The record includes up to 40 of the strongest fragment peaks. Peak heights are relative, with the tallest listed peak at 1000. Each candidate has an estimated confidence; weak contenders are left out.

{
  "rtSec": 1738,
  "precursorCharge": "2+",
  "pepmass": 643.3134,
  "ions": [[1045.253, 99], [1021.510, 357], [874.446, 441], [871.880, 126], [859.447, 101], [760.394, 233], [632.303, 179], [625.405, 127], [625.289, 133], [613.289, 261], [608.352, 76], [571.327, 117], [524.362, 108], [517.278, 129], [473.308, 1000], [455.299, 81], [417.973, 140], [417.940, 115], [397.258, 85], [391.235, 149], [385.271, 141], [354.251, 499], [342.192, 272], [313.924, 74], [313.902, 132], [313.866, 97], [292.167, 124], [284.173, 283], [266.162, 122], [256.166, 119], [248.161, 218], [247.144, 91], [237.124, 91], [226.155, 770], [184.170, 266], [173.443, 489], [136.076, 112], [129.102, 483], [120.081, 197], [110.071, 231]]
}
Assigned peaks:
| m/z | ion |
|---|---|
| 517.278 | y4 |
| 632.303 | y5 +D |
| 760.394 | y6 +K |
| 874.446 | y7 +N |
| 1021.510 | y8 +F |
| 237.124 | a2 |
| 120.081 | F immonium |
| 136.076 | Y immonium |
Rank 1: YTFNKDQDRV
ID confidence: almost certain
Formula: C56H84N16O19 | Calculated mass: 1284.6099 Da | Precursor mass error: +1.9 ppm | Share of listed intensity explained: 20% | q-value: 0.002 | From protein: UBX domain-containing protein 6 (UBXN6, Q9BZV1) | Position in protein: 162-171 | Protein's organism: Homo sapiens | Order not shown by the fragments: Y1-T2, Q7-V10

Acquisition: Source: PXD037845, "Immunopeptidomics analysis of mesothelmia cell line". In terms of species, the sample is from Homo sapiens. The peptides were analyzed without enzymatic digestion. The instrument was Orbitrap Fusion.